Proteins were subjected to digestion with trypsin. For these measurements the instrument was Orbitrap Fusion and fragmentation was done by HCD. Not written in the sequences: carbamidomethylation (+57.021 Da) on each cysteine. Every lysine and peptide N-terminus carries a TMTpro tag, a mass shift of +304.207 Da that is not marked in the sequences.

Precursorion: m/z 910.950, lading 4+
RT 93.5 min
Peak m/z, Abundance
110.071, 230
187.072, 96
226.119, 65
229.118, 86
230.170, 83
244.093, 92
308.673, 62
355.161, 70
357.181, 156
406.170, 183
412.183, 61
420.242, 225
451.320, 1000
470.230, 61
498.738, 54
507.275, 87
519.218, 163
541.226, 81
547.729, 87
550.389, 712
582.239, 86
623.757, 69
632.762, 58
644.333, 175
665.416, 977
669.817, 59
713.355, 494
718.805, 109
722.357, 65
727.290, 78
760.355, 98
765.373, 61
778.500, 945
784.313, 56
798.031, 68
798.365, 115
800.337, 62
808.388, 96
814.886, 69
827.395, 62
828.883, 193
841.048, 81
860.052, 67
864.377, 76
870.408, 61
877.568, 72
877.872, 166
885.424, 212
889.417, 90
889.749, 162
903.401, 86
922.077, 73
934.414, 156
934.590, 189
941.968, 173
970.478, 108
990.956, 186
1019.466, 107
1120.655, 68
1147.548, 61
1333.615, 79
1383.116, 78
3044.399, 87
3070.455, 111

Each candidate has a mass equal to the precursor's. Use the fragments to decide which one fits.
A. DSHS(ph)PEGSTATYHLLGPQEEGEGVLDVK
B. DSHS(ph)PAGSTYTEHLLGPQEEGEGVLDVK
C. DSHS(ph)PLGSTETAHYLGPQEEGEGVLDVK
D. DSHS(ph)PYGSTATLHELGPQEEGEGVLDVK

It's A: DSHS(ph)PEGSTATYHLLGPQEEGEGVLDVK.

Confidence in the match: 99%
Fragment annotation:
  110.071 Imm-H
  187.072 internal EG
  226.119 internal PQ
  229.118 internal LD
  244.093 internal GEG
  355.161 internal PQE
  357.181 b4-H3PO4++
  406.170 b4++
  412.183 internal GPQE
  420.242 b1
  451.320 y1
  470.230 b6-H3PO4++
  498.738 b7-H3PO4++
  507.275 b2
  519.218 b6++
  541.226 internal PQEEG
  547.729 b7++
  550.389 y2
  582.239 b8-H2O++
  632.762 b9-H2O++
  644.333 b3
  665.416 y3
  713.355 b4-H3PO4
  718.805 b11-H2O++
  760.355 b12-H3PO4++
  778.500 y4
  798.031 b19+++
  798.365 b19+++ isotope
  800.337 b12-H2O++
  828.883 b13-H3PO4++
  841.048 b20+++
  860.052 b21+++
  877.568 y5
  877.872 b13++
  885.424 b14-H3PO4++
  922.077 b23+++
  934.414 b14++
  934.590 y6
  941.968 b15-H3PO4++
  970.478 b16-H3PO4++
  990.956 b15++
  1019.466 b16++
  1120.655 y8
  1147.548 b19-H3PO4++
  1333.615 b23-H3PO4++